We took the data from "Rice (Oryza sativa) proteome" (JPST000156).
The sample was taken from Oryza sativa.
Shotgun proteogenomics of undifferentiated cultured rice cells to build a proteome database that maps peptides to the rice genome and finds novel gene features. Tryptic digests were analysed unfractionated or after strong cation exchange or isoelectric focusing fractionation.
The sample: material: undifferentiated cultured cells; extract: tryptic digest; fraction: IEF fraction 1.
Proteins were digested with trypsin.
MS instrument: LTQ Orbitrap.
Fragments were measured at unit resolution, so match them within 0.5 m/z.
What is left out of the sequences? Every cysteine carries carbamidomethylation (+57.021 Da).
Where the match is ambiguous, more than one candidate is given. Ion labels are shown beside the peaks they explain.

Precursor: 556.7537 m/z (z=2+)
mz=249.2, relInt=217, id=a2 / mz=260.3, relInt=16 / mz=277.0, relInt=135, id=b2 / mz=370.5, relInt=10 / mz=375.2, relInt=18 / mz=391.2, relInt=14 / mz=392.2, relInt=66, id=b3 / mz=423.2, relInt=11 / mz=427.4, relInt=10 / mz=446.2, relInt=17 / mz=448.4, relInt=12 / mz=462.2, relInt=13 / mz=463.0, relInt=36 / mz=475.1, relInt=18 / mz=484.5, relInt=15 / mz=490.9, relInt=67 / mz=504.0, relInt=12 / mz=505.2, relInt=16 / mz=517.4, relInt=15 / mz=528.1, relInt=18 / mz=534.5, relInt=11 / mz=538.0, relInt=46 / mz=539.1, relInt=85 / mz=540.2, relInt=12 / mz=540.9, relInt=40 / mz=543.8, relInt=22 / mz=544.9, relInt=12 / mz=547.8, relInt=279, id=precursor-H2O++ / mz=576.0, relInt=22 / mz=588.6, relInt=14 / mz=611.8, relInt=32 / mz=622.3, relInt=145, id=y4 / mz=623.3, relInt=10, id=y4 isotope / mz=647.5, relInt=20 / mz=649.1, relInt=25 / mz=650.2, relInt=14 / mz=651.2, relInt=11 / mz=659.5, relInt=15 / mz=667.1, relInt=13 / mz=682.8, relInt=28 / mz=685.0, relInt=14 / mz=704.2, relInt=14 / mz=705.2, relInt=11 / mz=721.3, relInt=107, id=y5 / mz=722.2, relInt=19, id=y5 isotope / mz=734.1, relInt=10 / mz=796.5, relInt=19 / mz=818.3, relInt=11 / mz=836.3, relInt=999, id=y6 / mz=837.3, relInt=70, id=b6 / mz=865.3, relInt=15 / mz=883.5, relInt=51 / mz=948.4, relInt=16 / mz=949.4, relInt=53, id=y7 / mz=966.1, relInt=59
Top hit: YLDVCWEK (0.99)
PTMs: only the fixed ones
Elemental formula: C51H73N11O15S
Theoretical neutral mass: 1111.5008 Da
Intensity explained: 69%
Cleavages seen: 5 of 7
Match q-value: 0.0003
Measured neutral mass: 1111.493 Da
Order taken from the database: C5-W6, E7-K8